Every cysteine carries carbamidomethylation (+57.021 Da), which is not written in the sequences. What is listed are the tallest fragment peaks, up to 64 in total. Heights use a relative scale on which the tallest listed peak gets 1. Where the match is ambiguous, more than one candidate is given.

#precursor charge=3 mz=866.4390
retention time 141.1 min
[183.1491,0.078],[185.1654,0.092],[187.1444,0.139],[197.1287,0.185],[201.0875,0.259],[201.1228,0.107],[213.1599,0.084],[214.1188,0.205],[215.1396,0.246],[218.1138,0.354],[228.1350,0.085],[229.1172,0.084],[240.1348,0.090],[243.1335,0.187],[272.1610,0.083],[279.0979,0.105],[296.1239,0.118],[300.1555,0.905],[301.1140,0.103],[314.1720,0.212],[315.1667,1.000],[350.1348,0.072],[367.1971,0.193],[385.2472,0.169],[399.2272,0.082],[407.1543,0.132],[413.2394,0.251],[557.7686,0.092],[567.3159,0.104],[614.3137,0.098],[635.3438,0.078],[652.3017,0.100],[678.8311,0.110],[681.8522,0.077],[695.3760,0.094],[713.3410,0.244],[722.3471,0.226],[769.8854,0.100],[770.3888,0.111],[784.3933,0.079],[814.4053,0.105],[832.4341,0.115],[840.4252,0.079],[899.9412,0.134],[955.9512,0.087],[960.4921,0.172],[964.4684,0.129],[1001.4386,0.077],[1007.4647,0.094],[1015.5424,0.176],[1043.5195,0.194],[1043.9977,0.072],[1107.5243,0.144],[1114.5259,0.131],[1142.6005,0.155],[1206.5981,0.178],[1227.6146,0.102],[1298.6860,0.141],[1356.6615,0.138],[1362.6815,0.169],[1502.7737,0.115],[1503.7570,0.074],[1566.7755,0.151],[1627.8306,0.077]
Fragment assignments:
367.1971 y3+
567.3159 y5+
695.3760 y6+
832.4341 y7+
960.4921 y9+
1107.5243 y10+
1206.5981 y11+
1362.6815 y13+
681.8522 y13++
1566.7755 y15+
840.4252 y16++
1043.5195 y20++
300.1555 b3+
413.2394 b4+
1142.6005 y11-CH4SO+
1298.6860 y13-CH4SO+
1502.7737 y15-CH4SO+
272.1610 a3+
385.2472 a4+
228.1350 int(VGA)
314.1720 int(AEI)
350.1348 int(AYD)
399.2272 int(EIVG)
407.1543 int(GAYD)
Best candidate: VAEIVGAYDLGFGVVM[Oxidation]GAHQSIGYK
Estimated confidence: confident, 99%
Mods: oxidation on M16 | Molecular formula: C118H181N29O35S | Theoretical neutral mass: 2596.2996 Da | Error: -1.7 ppm | Matched intensity: 40% | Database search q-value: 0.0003 | Protein match: Very long-chain specific acyl-CoA dehydrogenase, mitochondrial (acdh-12, Q19057) | Taxon: Caenorhabditis elegans

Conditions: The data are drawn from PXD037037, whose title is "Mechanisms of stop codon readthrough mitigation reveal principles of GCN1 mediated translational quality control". The study covers Caenorhabditis elegans and Homo sapiens. Protein digestion was performed with trypsin. Spectra were recorded on Q Exactive HF using HCD fragmentation.